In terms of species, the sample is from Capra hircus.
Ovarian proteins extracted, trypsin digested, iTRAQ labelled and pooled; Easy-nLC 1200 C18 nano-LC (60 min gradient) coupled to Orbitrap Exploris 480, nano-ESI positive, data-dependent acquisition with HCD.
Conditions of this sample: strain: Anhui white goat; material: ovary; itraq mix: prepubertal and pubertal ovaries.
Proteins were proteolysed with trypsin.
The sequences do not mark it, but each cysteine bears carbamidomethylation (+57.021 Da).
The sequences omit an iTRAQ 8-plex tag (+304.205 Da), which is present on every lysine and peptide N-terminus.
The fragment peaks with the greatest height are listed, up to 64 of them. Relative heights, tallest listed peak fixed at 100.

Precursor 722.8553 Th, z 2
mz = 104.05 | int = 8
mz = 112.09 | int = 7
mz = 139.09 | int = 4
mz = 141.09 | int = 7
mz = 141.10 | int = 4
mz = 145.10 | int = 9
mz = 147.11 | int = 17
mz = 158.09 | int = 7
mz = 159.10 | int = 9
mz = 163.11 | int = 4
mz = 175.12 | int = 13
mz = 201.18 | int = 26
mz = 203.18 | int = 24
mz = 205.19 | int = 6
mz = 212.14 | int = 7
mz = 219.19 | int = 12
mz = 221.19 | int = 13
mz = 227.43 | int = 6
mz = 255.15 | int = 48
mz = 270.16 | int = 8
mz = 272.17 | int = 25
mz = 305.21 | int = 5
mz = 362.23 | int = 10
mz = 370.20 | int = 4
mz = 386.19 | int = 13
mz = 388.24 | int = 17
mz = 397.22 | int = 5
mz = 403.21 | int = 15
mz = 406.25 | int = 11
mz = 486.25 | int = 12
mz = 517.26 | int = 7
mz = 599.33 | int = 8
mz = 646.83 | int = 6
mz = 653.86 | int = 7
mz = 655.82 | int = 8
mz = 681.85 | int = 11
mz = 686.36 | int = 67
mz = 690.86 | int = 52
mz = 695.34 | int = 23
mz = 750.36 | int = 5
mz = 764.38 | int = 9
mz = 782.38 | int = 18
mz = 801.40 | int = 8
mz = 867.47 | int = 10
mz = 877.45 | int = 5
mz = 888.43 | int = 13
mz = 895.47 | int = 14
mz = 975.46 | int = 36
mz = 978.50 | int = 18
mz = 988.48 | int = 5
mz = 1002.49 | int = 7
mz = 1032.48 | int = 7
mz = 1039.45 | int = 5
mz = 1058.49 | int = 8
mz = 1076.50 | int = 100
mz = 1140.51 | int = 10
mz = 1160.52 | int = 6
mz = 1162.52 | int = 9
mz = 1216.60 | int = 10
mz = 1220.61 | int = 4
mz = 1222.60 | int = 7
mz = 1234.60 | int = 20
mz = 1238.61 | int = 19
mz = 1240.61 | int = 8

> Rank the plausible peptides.
TSSDSLM(+15.99)MPR
Confidence in the match: 98%

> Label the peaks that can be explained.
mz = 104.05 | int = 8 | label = immonium M
mz = 112.09 | int = 7 | label = immonium R-NH3
mz = 139.09 | int = 4 | label = ?
mz = 141.09 | int = 7 | label = ?
mz = 141.10 | int = 4 | label = ?
mz = 145.10 | int = 9 | label = ?
mz = 147.11 | int = 17 | label = ?
mz = 158.09 | int = 7 | label = y1-NH3
mz = 159.10 | int = 9 | label = ?
mz = 163.11 | int = 4 | label = ?
mz = 175.12 | int = 13 | label = y1
mz = 201.18 | int = 26 | label = ?
mz = 203.18 | int = 24 | label = ?
mz = 205.19 | int = 6 | label = ?
mz = 212.14 | int = 7 | label = ?
mz = 219.19 | int = 12 | label = ?
mz = 221.19 | int = 13 | label = ?
mz = 227.43 | int = 6 | label = ?
mz = 255.15 | int = 48 | label = y2-NH3
mz = 270.16 | int = 8 | label = ?
mz = 272.17 | int = 25 | label = y2
mz = 305.21 | int = 5 | label = tag ion
mz = 362.23 | int = 10 | label = ?
mz = 370.20 | int = 4 | label = ?
mz = 386.19 | int = 13 | label = y3-NH3
mz = 388.24 | int = 17 | label = ?
mz = 397.22 | int = 5 | label = ?
mz = 403.21 | int = 15 | label = y3
mz = 406.25 | int = 11 | label = b1
mz = 486.25 | int = 12 | label = y4-CH4SO
mz = 517.26 | int = 7 | label = ?
mz = 599.33 | int = 8 | label = y5-CH4SO
mz = 646.83 | int = 6 | label = ?
mz = 653.86 | int = 7 | label = ?
mz = 655.82 | int = 8 | label = ?
mz = 681.85 | int = 11 | label = ?
mz = 686.36 | int = 67 | label = y6-CH4SO
mz = 690.86 | int = 52 | label = p-CH4SO++
mz = 695.34 | int = 23 | label = b4
mz = 750.36 | int = 5 | label = y6
mz = 764.38 | int = 9 | label = b5-H2O
mz = 782.38 | int = 18 | label = b5
mz = 801.40 | int = 8 | label = y7-CH4SO
mz = 867.47 | int = 10 | label = a6
mz = 877.45 | int = 5 | label = b6-H2O
mz = 888.43 | int = 13 | label = y8-CH4SO
mz = 895.47 | int = 14 | label = b6
mz = 975.46 | int = 36 | label = y9-CH4SO
mz = 978.50 | int = 18 | label = b7-CH4SO
mz = 988.48 | int = 5 | label = ?
mz = 1002.49 | int = 7 | label = ?
mz = 1032.48 | int = 7 | label = ?
mz = 1039.45 | int = 5 | label = y9
mz = 1058.49 | int = 8 | label = ?
mz = 1076.50 | int = 100 | label = ?
mz = 1140.51 | int = 10 | label = ?
mz = 1160.52 | int = 6 | label = ?
mz = 1162.52 | int = 9 | label = ?
mz = 1216.60 | int = 10 | label = ?
mz = 1220.61 | int = 4 | label = ?
mz = 1222.60 | int = 7 | label = ?
mz = 1234.60 | int = 20 | label = ?
mz = 1238.61 | int = 19 | label = ?
mz = 1240.61 | int = 8 | label = ?

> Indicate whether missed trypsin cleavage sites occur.
It has none.